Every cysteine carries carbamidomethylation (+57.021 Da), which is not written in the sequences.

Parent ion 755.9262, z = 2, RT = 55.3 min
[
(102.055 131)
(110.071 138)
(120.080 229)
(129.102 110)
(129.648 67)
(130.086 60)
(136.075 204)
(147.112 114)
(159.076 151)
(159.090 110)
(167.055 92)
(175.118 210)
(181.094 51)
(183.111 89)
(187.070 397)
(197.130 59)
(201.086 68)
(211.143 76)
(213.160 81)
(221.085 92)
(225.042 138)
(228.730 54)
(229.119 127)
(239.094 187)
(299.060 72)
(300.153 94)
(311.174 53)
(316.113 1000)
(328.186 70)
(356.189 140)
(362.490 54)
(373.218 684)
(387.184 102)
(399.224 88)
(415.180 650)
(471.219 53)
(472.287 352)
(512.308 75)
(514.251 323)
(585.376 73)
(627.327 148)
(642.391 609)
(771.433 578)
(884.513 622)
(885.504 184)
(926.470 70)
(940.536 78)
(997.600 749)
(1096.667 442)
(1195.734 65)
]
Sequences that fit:
#1 DAEVVLIEGLVPTR [near certain]
Mass error: -1.6 ppm; Cleavages seen: 11 of 13; Order not shown by the fragments: D1-A2, P12-T13
Fragment annotation:
- b3+, 316.11
- y9+, 997.60
- y3+, 373.22
- b4+, 415.18
- y8+, 884.51
- y6+, 642.39
- y7+, 771.43
- y10+, 1096.67
- b2+, 187.07
- y4+, 472.29
- b5+, 514.25
- y1+, 175.12
- a2+, 159.08
- b6+, 627.33
- y3-NH3+, 356.19
- E immonium, 102.06
- int. EV, 229.12
- a4+, 387.18
- int. AEV, 300.15
- int. AEVV, 399.22
- int. VL, 213.16
- int. EVV, 328.19
- b9+, 926.47
- int. AE, 201.09
- y11+, 1195.73

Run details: Proteins were digested with trypsin. The peptides were measured on Q Exactive HF-X.